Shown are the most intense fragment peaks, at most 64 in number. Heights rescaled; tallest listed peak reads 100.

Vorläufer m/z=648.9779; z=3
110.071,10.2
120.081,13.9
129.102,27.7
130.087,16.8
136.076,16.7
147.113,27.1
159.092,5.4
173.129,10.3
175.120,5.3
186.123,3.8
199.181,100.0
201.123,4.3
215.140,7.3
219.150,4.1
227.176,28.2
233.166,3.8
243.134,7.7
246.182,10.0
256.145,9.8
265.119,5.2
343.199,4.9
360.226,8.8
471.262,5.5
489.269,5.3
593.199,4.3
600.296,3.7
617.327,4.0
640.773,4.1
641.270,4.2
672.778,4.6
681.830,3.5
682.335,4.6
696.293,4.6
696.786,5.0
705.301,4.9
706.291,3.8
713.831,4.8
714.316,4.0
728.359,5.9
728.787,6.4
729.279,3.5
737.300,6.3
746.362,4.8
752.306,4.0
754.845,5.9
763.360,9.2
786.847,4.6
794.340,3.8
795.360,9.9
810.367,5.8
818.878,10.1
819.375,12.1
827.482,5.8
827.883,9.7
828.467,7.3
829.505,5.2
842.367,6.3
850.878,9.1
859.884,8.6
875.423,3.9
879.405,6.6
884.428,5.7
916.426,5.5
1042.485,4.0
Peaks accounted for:
147.113	y1 +K
246.182	y2 +V
360.226	y3 +N
489.269	y4 +E
617.327	y5 +Q
713.831	y12^2
795.360	y13^2 +Y
859.884	y14^2 +E
916.426	y15^2 +L
227.176	b2 +LL
129.102	y1-18
130.087	y1-17
343.199	y3-17
471.262	y4-18
600.296	y5-17
786.847	y13-17^2
850.878	y14-18^2
884.428	y15-64^2
819.375	b7-18
199.181	a2
215.140	internal LE-28
243.134	internal LE
136.076	imm. Y
Putative peptide: LLEYGNM[Oxidation]LVQEQENVK with a sodium ion in place of a proton (+21.982 Da) (unlocalised) (confidence 0.90)
Measured neutral mass: 1943.912 Da

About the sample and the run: Proteins were subjected to digestion with trypsin. Dissociation method: HCD.